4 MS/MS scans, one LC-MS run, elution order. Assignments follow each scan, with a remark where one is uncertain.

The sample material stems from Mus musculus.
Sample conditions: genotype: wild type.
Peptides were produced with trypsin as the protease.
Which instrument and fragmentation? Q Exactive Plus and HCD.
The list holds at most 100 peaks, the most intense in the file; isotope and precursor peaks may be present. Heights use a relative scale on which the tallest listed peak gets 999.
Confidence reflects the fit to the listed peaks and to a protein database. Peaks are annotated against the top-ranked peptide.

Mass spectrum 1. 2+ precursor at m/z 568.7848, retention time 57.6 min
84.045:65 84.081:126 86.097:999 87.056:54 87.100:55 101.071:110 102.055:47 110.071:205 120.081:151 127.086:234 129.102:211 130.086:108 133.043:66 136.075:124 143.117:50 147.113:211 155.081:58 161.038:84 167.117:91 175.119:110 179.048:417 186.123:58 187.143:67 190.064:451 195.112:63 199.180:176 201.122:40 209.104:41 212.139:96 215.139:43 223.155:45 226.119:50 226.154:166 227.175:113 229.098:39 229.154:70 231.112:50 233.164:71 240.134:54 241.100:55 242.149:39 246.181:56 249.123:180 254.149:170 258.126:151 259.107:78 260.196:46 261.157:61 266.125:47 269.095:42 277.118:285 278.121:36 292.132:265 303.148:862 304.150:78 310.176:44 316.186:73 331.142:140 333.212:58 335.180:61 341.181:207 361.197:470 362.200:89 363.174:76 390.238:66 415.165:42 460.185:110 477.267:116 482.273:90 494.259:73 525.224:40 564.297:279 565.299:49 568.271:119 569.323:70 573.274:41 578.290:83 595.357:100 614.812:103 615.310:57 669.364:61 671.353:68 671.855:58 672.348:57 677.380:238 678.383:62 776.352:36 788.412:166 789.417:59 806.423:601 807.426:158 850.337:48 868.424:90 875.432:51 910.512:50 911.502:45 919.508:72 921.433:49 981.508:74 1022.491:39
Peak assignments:
  84.05 immonium E-H2O
  84.08 immonium K-NH3
  86.10 immonium L/I
  87.10 immonium L/I M+1
  102.06 immonium E
  129.10 y1-H2O
  130.09 y1-NH3
  133.04 immonium C(cam)
  147.11 y1
  190.06 a1
  229.15 y2-NH3
  246.18 y2
  303.15 a2
  304.15 a2 M+1
  316.19 y3-NH3
  331.14 b2
  333.21 y3
  390.24 y4
  460.19 b3
  477.27 y5
  564.30 y6
  565.30 y6 M+1
  573.27 b4
  677.38 y7
  678.38 y7 M+1
  788.41 y8-H2O
  789.42 y8-H2O M+1
  806.42 y8
  807.43 y8 M+1
  919.51 y9
Likeliest peptide: [+57.0215]-C[+57.0215]IELSSGSVK 75%

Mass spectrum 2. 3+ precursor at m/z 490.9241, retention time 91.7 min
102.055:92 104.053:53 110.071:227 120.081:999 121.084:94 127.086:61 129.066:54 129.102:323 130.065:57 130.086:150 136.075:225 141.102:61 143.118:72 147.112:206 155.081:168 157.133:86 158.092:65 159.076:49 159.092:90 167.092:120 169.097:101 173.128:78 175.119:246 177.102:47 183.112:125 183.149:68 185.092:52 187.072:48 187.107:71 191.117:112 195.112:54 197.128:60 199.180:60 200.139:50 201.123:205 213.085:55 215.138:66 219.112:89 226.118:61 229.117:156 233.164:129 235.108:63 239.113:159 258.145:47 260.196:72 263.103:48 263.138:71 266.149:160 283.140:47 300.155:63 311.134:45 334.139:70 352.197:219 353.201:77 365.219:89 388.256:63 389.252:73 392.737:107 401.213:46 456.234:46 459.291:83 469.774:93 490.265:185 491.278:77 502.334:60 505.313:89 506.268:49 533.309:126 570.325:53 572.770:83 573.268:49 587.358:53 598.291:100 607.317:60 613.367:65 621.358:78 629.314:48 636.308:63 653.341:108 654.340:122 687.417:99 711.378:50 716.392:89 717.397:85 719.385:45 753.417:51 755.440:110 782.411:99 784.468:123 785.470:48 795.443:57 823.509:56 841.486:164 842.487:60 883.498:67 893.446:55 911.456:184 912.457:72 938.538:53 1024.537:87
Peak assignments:
  102.06 immonium E
  110.07 immonium H
  120.08 immonium F
  121.08 immonium F M+1
  129.10 y1-H2O
  130.09 y1-NH3
  147.11 y1
  201.12 a2
  229.12 b2
  258.15 y2-H2O
  300.16 b3
  334.14 internal DAF
  456.23 y7++
  598.29 y4
  711.38 y5
  782.41 y6
  893.45 y7-H2O
  911.46 y7
  912.46 y7 M+1
  1024.54 y8
Likeliest peptide: LDAFIEALH[+57.0215]QEK 70%

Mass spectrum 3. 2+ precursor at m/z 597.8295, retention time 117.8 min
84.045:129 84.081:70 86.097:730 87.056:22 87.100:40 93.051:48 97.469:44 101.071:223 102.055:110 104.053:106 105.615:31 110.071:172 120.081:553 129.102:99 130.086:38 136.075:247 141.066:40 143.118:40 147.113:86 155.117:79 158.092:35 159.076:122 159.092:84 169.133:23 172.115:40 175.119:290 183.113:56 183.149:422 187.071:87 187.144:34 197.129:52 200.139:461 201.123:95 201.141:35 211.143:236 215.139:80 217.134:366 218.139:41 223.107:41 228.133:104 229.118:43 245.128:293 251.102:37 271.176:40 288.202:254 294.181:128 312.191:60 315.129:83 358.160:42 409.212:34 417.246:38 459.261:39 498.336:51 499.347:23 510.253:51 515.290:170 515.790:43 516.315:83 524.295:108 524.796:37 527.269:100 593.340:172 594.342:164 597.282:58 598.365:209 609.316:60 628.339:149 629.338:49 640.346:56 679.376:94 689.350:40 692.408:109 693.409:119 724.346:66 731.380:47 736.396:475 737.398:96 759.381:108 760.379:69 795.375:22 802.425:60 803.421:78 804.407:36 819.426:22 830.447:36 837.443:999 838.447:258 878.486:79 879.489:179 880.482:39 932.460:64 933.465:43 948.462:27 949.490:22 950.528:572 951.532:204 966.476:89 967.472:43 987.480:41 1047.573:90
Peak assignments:
  84.05 immonium E-H2O
  86.10 immonium L/I
  87.10 immonium L/I M+1
  102.06 immonium E
  120.08 immonium F
  136.08 immonium Y
  141.07 internal TG-H2O
  158.09 y1-NH3
  159.08 internal TG
  175.12 y1
  183.15 internal PL-CO
  187.14 internal LT-CO
  197.13 internal LT-H2O
  201.12 internal VE-CO
  211.14 internal PL
  215.14 internal LT
  217.13 a2
  218.14 a2 M+1
  229.12 internal VE
  245.13 b2
  271.18 y2-NH3
  288.20 y2
  294.18 internal PLT-H2O
  312.19 internal PLT
  417.25 y3
  459.26 b4
  515.29 y9-H2O++
  515.79 y9-H2O++ M+1
  516.32 y4
  524.30 y9++
  524.80 y9++ M+1
  679.38 y5
  736.40 y6
  737.40 y6 M+1
  819.43 y7-H2O
  837.44 y7
  838.45 y7 M+1
  950.53 y8
  951.53 y8 M+1
  1047.57 y9
Likeliest peptide: FPLTGYVELR 99%
Mods: none
Precursor error: -0.0 ppm
Share of listed intensity explained: 62%
Protein: NADH dehydrogenase [ubiquinone] iron-sulfur protein 3, mitochondrial (Ndufs3, Q9DCT2)

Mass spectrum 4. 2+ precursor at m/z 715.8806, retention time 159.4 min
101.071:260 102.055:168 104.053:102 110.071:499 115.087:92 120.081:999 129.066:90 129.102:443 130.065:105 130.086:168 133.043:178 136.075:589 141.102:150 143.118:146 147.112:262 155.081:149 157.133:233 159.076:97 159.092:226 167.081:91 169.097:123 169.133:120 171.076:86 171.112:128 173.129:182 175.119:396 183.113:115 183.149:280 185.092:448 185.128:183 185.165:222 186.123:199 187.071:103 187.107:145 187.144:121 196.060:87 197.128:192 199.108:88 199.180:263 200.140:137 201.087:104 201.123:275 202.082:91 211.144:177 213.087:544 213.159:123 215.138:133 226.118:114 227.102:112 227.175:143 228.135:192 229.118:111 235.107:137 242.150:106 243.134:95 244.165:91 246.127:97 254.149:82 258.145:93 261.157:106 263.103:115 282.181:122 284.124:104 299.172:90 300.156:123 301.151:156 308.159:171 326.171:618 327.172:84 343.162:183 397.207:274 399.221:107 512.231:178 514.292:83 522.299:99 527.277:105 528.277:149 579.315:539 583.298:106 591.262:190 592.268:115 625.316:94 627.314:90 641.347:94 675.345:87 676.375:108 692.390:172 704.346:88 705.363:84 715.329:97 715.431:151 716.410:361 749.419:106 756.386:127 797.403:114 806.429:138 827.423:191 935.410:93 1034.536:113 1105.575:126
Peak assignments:
  120.08 immonium F
  185.09 a2
  213.09 b2
  261.16 y2-H2O
  282.18 internal PLA
  300.16 internal LAD
  308.16 b3-H2O
  326.17 b3
  327.17 b3 M+1
  397.21 b4
  512.23 b5
  528.28 internal NIK[+57.0215]D
  579.32 y4
  625.32 b6
  692.39 y5
  806.43 y6
  1034.54 y8
  1105.58 y9
Likeliest peptide: DPLADLNIK[+57.0215]DFL 65% / DPLADLNIKD[+57.0215]FL 10%